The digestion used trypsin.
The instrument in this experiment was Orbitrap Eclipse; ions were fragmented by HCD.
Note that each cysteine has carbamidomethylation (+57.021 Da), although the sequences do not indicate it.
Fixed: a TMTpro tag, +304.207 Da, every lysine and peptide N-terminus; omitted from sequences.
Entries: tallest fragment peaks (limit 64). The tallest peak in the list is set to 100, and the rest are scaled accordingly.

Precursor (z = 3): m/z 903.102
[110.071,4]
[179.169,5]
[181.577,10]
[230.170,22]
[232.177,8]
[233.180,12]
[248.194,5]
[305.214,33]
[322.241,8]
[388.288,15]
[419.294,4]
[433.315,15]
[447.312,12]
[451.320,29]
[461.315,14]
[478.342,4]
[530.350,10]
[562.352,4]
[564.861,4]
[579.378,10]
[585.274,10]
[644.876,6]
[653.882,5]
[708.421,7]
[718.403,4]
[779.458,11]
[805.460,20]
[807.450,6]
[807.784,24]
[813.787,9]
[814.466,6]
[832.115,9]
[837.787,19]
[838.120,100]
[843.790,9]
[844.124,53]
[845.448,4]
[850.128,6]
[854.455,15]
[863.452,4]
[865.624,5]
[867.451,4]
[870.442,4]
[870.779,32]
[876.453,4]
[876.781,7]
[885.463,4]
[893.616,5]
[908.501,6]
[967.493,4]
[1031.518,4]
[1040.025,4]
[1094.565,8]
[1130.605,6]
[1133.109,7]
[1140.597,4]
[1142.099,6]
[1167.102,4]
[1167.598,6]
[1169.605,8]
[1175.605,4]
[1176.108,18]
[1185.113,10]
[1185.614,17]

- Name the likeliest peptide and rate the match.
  {"RKPS(+79.97)CS(+79.97)EGEEAEQK": 0.99}

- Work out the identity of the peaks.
  451.320 y1+; 579.378 y2+; 708.421 y3+; 779.458 y4+; 908.501 y5+; 1094.565 y7+; 461.315 b1+; 893.616 b2+; 447.312 b2++; 562.352 y2-NH3+; 530.350 b4-H3PO4++; 865.624 a2+; 870.442 prec-H3PO4+++; 305.214 cleaved tag

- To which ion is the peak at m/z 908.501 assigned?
  It is y5+ at m/z 908.501: the last 5 residues (EAEQK), charge 1+.

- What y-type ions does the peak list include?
  y1, y2, y3, y4, y5 and y7.

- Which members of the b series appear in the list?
  b1 and b2.